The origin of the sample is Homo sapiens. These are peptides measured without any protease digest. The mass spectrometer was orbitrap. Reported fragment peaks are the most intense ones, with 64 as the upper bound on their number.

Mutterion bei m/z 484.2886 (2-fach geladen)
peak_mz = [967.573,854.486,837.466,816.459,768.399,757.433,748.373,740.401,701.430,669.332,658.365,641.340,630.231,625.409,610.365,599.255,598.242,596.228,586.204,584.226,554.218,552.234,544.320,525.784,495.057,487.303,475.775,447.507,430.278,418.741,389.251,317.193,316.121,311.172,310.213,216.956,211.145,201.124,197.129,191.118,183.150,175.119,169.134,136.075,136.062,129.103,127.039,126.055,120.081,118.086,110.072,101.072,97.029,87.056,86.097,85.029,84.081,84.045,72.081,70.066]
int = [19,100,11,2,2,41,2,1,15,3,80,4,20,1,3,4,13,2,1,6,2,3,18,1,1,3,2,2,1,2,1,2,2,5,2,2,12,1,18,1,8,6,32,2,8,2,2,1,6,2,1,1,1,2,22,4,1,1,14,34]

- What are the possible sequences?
  IPVNGGLAAR (confidence 0.99)

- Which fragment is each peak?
  y9 = 854.486, y7 = 658.365, y8 = 757.433, imm(P) = 70.066, internal-PV-CO = 169.134, imm(L/I) = 86.097, parent = 967.573, y6 = 544.320, internal-PV = 197.129, imm(V) = 72.081, b2 = 211.145, y9-NH3 = 837.466, a2 = 183.150, y1 = 175.119, internal-PVN = 311.172, y7-NH3 = 641.340, y5 = 487.303, parent-NH3++ = 475.775, imm(N) = 87.056, y3 = 317.193, b3 = 310.213, y8-NH3 = 740.401, y4 = 430.278

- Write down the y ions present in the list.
  y1, y3, y4, y5, y6, y7, y8 and y9.

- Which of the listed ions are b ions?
  b2 and b3.

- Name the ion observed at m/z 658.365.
  The identity of the m/z 658.365 peak is y7: the last 7 residues (NGGLAAR), charge 1+.

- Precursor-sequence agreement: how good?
  Calc. m/z 484.2878, error +1.6 ppm.